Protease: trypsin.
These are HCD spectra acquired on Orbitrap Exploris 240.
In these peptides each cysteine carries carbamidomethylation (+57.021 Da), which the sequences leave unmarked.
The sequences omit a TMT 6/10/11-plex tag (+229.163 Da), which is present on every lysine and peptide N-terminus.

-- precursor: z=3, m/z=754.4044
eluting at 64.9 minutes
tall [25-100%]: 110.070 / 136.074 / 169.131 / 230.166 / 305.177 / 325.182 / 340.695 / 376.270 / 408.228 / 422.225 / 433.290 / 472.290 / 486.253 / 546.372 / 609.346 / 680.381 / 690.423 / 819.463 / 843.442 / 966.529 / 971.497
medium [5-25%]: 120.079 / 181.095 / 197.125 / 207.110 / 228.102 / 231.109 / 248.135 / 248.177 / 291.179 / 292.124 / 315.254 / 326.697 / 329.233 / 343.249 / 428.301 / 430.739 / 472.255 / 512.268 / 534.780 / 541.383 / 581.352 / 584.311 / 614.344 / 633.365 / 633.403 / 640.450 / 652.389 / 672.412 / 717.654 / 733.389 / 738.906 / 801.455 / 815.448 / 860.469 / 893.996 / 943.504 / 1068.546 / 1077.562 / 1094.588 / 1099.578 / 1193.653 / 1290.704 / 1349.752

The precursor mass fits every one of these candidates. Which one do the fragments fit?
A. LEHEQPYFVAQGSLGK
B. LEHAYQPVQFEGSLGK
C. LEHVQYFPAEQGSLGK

(B)
Matched b and y ions by option: 10 for A, 22 for B and 10 for C.

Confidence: 0.99
Explained peaks:
110.070: imm H
120.079: imm F
136.074: imm Y
169.131: internal PV-28
197.125: internal PV
230.166: intact tag
292.124: internal YQ
305.177: b3^2
315.254: a1
325.182: internal QPV
340.695: b4^2
343.249: b1
376.270: y1
422.225: b5^2
433.290: y2
472.290: b2
486.253: b6^2
534.780: b7^2
546.372: y3
581.352: a3
584.311: b8^2
609.346: b3
633.403: y4
652.389: a4
672.412: y5-18
680.381: b4
690.423: y5
801.455: y6-18
815.448: a5
819.463: y6
843.442: b5
943.504: a6
966.529: y7
971.497: b6
1068.546: b7
1077.562: y8-17
1094.588: y8
1193.653: y9
1290.704: y10